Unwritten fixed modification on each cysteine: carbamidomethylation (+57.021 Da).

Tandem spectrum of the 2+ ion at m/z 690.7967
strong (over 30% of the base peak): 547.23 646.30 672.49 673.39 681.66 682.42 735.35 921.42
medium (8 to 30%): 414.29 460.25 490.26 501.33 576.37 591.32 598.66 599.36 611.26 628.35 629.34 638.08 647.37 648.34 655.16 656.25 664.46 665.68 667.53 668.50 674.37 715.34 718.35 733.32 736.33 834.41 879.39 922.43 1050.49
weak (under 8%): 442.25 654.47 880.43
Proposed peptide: GSDAESVSTGNDNK, 0.99
Molecular formula: C52H85N17O27
Calculated monoisotopic mass: 1379.5801 Da
Neutral mass: 1379.579 Da
Residues whose order the peaks leave open: G1-A4, S6-V7, T9-G10, N11-K14
Marked peaks: precursor-H2O^2 = 681.66, y_7 = 735.35, b_7 = 646.30, y_9 = 921.42, y_5 or b_6 = 547.23, y_6 = 648.34, b_7-H2O = 628.35, y_7 iso1 = 736.33, y_8 or b_9 = 834.41, b_7 iso1 = 647.37, y_9 iso1 = 922.43, y_10 = 1050.49, b_5 = 460.25, y_4 = 490.26, b_8 = 733.32, b_7-H2O iso1 = 629.34, b_8-H2O = 715.34, y_7-NH3 = 718.35, b_5-H2O = 442.25

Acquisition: The sample under study is from Magallana gigas. Recorded for this sample: material: gill mitochondria; extract: phosphoprotein-enriched mitochondrial proteins. Protease used: trypsin. MS2 resolution: low (0.5 m/z tolerance).